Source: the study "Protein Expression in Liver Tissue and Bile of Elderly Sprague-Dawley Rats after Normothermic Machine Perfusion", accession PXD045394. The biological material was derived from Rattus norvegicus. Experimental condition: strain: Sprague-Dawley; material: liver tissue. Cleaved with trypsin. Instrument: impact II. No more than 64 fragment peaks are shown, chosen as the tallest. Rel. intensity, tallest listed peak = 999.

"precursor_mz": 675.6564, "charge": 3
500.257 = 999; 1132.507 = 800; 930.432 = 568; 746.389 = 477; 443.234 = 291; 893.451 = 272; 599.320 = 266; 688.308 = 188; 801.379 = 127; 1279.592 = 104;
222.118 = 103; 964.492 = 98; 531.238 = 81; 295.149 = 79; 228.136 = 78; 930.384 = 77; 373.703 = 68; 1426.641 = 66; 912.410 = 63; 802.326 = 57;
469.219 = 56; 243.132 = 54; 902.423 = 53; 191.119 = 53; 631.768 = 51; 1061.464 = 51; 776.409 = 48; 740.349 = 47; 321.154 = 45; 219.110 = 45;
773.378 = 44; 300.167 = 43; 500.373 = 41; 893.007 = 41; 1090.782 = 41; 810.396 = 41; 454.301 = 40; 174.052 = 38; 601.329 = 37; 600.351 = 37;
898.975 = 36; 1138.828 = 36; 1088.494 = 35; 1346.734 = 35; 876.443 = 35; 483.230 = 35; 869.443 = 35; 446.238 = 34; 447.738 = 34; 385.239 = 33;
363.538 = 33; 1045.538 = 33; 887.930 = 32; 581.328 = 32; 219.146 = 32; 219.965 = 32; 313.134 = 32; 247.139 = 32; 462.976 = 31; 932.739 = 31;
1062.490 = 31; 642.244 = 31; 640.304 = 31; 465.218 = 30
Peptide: [+43.0058]-RLDMELEMAFFVGPGNR
ID confidence: very low
Other possibilities: n/a
Neutral mass: 2023.947 Da
Ions assigned: y5 at 500.257, b9 at 1132.507, b7 at 930.432, y7 at 746.389, y4 at 443.234, y8 at 893.451, y6 at 599.320, b5 at 688.308, b6 at 801.379, b10 at 1279.592, y4++ at 222.118, y9 at 964.492, b8++ at 531.238, y7++ at 373.703, b11 at 1426.641, b7-H2O at 912.410, internal EL at 243.132, internal AF-CO at 191.119, b10-NH3++ at 631.768, b8 at 1061.464, internal AF at 219.110, y6++ at 300.167, y8-NH3 at 876.443, y5-NH3 at 483.230, b10++ at 640.304